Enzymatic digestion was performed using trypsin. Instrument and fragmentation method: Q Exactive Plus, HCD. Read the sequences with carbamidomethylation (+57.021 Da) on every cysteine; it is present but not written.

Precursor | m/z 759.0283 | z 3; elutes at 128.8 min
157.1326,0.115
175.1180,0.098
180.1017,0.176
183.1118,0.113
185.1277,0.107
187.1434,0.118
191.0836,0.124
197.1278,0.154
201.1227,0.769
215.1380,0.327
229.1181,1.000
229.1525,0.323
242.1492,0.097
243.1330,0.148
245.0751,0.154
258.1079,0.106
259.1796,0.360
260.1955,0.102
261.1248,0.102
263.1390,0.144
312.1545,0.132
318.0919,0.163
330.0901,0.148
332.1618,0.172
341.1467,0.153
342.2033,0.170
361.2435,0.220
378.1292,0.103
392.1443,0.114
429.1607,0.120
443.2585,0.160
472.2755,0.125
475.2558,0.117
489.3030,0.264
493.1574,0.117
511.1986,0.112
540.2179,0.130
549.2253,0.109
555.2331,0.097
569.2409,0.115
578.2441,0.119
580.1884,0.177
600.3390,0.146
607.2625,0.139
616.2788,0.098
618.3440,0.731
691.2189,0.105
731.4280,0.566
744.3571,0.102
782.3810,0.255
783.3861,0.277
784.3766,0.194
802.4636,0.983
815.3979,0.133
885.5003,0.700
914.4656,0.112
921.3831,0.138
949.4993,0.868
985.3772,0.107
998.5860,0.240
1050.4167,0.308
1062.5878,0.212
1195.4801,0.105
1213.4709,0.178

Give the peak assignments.
157.1326 = int. AI-CO, 185.1277 = int. AI, 187.1434 = int. TI-CO, 197.1278 = int. TI-H2O, 201.1227 = a2, 215.1380 = int. TI, 229.1181 = b2, 243.1330 = int. Q[+0.9840]L, 245.0751 = int. DE, 258.1079 = int. EQ, 260.1955 = y2, 261.1248 = int. IM[+15.9949], 318.0919 = int. SN[+0.9840]D, 332.1618 = int. IM[+15.9949]A, 342.2033 = b3, 361.2435 = y3, 378.1292 = int. N[+0.9840]DF, 392.1443 = int. FDE, 472.2755 = y4-NH3, 475.2558 = y8^2+, 489.3030 = y4, 493.1574 = int. N[+0.9840]DFD, 600.3390 = y5-H2O, 618.3440 = y5, 731.4280 = y6, 802.4636 = y7, 885.5003 = y8-CH4SO, 921.3831 = b8, 949.4993 = y8, 998.5860 = y9-CH4SO, 1050.4167 = b9, 1062.5878 = y9, 1195.4801 = b10-H2O, 1213.4709 = b10

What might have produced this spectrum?
VQ[+0.9840]LSN[+0.9840]DFDEYIM[+15.9949]AIEQTIK
Confidence in the match: secure

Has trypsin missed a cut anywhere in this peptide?
No missed sites.

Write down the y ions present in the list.
y2, y3, y4, y5, y6, y7, y8 and y9.

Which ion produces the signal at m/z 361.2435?
The signal at m/z 361.2435 corresponds to y3, namely the last 3 residues (TIK), charge 1+.